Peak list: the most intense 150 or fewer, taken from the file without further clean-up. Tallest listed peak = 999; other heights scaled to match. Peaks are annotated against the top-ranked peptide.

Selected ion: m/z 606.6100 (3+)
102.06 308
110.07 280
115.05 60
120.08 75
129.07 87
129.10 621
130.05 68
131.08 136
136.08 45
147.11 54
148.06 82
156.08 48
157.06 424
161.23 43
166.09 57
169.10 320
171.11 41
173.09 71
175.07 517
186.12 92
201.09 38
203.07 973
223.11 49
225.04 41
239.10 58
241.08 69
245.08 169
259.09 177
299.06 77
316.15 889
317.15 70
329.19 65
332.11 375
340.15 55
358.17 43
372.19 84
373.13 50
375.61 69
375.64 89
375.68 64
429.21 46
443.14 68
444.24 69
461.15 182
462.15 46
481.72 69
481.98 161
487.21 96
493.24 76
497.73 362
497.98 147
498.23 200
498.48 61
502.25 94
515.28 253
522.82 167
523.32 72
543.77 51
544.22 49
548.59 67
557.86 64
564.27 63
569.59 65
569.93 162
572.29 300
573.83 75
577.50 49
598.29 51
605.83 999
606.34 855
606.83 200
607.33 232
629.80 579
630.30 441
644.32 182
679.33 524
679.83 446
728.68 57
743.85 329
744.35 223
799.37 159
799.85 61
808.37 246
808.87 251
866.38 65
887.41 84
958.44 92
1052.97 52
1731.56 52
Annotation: 148.06 = y1 | 316.15 = y3 | 444.24 = y4 | 515.28 = y5 | 887.41 = y9 | 543.77 = y11^2+ | 572.29 = y12^2+ | 629.80 = y13^2+ | 679.33 = y14^2+ | 743.85 = y15^2+ | 808.37 = y16^2+ | 203.07 = b2 | 332.11 = b3 | 461.15 = b4 | 130.05 = y1-H2O | 201.09 = y2-H2O | 799.37 = y16-H2O^2+ | 443.14 = b4-H2O | 175.07 = a2 | 129.07 = internal GA | 169.10 = internal PA | 186.12 = internal GK | 241.08 = internal EE-H2O | 245.08 = internal DE | 259.09 = internal EE | 372.19 = internal DGKA | 373.13 = internal DGAE | 102.06 = immonium E | 317.15 = y3 13C | 630.30 = y13^2+ 13C | 679.83 = y14^2+ 13C | 744.35 = y15^2+ 13C | 808.87 = y16^2+ 13C
Putative peptide: SDEEVDGKADGAEAKPAE
Estimated confidence: 0.99
Alternatives: nothing close
Elemental formula: C73H116N20O34 | Monoisotopic mass: 1816.7963 Da | Error: +6.5 ppm | Share of listed intensity explained: 53% | Bond coverage: 11 of 17 | Residues the ladder does not order: S1-D2, K8-A9, D10-E13, P16-A17

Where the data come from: Source species: Homo sapiens. Peptide fragmentation: HCD.